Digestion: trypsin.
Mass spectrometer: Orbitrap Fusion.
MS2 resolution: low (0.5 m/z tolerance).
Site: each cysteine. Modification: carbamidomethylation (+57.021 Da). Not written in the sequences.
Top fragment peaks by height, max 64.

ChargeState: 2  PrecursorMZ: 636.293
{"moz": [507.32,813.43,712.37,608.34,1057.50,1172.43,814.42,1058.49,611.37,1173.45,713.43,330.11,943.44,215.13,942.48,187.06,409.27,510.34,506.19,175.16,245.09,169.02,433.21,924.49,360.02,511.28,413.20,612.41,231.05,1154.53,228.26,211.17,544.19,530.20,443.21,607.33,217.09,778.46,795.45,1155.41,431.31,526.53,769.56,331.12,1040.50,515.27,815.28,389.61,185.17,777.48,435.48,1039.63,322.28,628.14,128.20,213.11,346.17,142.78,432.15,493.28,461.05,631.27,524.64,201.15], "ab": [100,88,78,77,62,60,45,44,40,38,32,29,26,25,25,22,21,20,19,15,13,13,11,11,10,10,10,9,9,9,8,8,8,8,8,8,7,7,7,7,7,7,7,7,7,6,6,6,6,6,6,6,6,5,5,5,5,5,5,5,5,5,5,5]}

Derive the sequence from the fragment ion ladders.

The precursor at m/z 636.293, charge 2+, has a neutral mass of 1270.571 Da.

The y-ion series, read from the C-terminus, with a start of 19.018 (water plus a proton):
y1 175.16: +156.14 = R
y2 322.28: +147.12 = F
y3 409.27: +86.99 = S
y4 510.34: +101.07 = T
y5 611.37: +101.03 = T
y6 712.37: +101.00 = T
y7 813.43: +101.06 = T
y8 942.48: +129.05 = E
y9 1057.50: +115.02 = D
y10 1172.43: +114.93 = D
From: last y ion; to: whole peptide (MH+); difference: 99.15 = V

b-ion series, N-terminus onward, starting at 1.007 (a proton):
b2 215.13: +214.12 = perhaps D + V, or L/I + T (order unknown)
b3 330.11: +114.98 = D

The peptide comes out as VDDETTTTSFR, calculated mass 1270.568 Da.

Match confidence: confident
Fragment annotation:
813.43 y(7)+
712.37 y(6)+
1057.50 y(9)+
1172.43 y(10)+
814.42 y(7)+ M+1
1058.49 y(9)+ M+1
611.37 y(5)+
1173.45 y(10)+ M+1
713.43 y(6)+ M+1
330.11 b(3)+
215.13 b(2)+
942.48 y(8)+
187.06 a(2)+
409.27 y(3)+
510.34 y(4)+
175.16 y(1)+
924.49 y(8)-H2O+
612.41 y(5)+ M+1
1154.53 y(10)-H2O+
795.45 y(7)-H2O+
431.31 a(4)+
1040.50 y(9)-NH3+
1039.63 y(9)-H2O+
322.28 y(2)+
493.28 y(4)-NH3+